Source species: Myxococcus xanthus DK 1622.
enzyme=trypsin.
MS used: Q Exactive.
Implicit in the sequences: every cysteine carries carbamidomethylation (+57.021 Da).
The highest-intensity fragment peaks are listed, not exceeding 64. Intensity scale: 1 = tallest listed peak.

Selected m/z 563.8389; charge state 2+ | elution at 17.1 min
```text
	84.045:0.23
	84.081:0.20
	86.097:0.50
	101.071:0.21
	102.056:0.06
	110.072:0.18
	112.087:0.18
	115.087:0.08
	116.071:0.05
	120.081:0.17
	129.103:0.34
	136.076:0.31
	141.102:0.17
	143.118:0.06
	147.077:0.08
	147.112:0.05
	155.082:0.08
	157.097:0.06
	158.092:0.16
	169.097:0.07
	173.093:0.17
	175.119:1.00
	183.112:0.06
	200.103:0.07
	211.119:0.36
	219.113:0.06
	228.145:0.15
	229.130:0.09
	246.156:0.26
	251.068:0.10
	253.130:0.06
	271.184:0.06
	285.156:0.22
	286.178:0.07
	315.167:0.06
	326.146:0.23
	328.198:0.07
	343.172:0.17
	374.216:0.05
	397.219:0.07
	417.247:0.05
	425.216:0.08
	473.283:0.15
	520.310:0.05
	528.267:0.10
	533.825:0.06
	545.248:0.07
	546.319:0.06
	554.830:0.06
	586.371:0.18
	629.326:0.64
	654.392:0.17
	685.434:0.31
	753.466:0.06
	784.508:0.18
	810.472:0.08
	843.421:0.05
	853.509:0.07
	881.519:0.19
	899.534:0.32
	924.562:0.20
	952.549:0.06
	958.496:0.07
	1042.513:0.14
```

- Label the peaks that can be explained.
  y1	175.119
y2	246.156
y4	374.216
y5	473.283
y6	586.371
y7	685.434
y8	784.508
y9	899.534
b2	228.145
b3	343.172
b6	654.392
b7	753.466
b8	810.472
b9	881.519
b10	952.549
y1-NH3	158.092
y2-NH3	229.130
b2-NH3	211.119
b3-NH3	326.146
b4-NH3	425.216
a10	924.562
precursor-H2O^2+	554.830
internal-VG-CO	129.103
internal-VG	157.097
internal-GAA	200.103
imm L/I	86.097
imm R-NH3	112.087

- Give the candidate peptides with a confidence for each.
  ARDVVIVGAAR
Posterior probability: 0.99

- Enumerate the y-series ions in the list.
  y1, y2, y4, y5, y6, y7, y8 and y9.

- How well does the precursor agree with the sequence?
  The m/z should be 563.8382 in theory, so the error is +1.2 ppm.